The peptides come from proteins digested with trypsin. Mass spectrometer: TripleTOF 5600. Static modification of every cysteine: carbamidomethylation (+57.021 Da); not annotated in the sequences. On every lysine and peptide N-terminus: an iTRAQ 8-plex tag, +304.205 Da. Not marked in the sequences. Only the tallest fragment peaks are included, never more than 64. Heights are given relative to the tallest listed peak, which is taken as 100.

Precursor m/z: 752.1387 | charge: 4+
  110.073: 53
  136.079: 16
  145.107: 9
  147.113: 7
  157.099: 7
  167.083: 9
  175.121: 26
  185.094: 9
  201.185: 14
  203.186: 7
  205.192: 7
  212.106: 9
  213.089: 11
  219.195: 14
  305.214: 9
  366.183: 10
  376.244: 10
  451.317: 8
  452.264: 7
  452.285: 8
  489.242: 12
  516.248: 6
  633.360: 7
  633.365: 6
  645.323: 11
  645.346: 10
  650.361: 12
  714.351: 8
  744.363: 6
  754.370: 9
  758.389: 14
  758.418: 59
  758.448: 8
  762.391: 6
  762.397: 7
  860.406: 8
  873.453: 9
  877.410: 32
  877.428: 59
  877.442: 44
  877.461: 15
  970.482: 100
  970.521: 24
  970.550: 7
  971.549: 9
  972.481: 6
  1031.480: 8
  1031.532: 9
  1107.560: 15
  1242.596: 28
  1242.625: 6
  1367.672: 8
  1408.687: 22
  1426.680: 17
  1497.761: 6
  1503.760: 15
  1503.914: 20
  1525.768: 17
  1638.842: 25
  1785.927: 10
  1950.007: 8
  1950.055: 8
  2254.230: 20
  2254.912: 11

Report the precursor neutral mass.
In daltons, 3004.526, from (m/z − 1.00728) × 4.

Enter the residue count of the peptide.
26 residues.

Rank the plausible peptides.
GRDEDPGPNPSVLFLHPDLGVGGAER
ID confidence: near certain
Other contenders: nothing close

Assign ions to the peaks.
175.121: y1, 489.242: y5, 645.323: y7, 758.418: y8, 873.453: y9, 970.482: y10, 1107.560: y11, 633.360: b3, 762.397: b4, 877.428: b5, 516.248: b7 2+, 1242.596: b9, 1426.680: b11, 1525.768: b12, 1638.842: b13, 1785.927: b14, 860.406: b5-NH3, 1408.687: b11-H2O, 754.370: b12-H2O 2+, 1497.761: a12, 167.083: internal-PS-H2O, 185.094: internal-PS, 110.073: immonium H, 305.214: cleaved tag

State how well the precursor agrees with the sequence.
We calculate m/z 752.1400, so the error is -1.7 ppm.